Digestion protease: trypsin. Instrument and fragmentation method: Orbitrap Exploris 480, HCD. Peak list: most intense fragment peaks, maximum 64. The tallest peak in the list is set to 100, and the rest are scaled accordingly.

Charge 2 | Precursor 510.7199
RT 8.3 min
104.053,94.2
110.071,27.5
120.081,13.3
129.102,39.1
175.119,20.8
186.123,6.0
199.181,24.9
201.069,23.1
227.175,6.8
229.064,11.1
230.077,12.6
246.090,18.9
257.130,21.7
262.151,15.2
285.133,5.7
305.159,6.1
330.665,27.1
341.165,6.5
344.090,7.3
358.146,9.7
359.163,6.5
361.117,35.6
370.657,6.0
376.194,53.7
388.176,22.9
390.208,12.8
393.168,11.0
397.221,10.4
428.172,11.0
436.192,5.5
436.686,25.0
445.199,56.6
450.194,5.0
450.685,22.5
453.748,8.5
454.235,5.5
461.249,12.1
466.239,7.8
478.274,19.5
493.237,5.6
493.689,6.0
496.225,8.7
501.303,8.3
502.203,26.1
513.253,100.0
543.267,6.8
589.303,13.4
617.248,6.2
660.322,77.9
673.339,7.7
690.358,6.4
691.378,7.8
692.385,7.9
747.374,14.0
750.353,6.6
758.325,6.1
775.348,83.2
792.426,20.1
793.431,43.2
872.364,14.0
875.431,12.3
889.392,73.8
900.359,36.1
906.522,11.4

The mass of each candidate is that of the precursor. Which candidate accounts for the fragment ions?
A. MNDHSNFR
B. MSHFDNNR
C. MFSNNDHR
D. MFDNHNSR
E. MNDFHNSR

Pick E, MNDFHNSR. Looking at matched b and y ions, we get 9 for A, 3 for B, 3 for C, 7 for D and 13 for E.

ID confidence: confident
Identified fragments: 104.053: imm M; 110.071: imm H; 120.081: imm F; 175.119: y(1); 229.064: b(2)-NH3; 230.077: int ND; 246.090: b(2); 257.130: y(4)(2+); 262.151: y(2); 285.133: int FH; 330.665: y(5)(2+); 344.090: b(3)-NH3; 359.163: y(3)-NH3; 361.117: b(3); 376.194: y(3); 388.176: y(6)(2+); 436.192: y(7)-H2O(2+); 436.686: y(7)-NH3(2+); 445.199: y(7)(2+); 496.225: y(4)-NH3; 502.203: precursor-NH3(2+); 513.253: y(4); 660.322: y(5); 758.325: y(6)-NH3; 775.348: y(6); 872.364: y(7)-NH3; 889.392: y(7)
Probable second peptide in the scan: GKYGHIQGTGAAAGSR/3 at m/z 510.93, with 186.123: b(2); 390.208: y(4); 461.249: y(5); 543.267: b(5); 589.303: y(7); 690.358: y(8); 747.374: y(9); 875.431: y(10)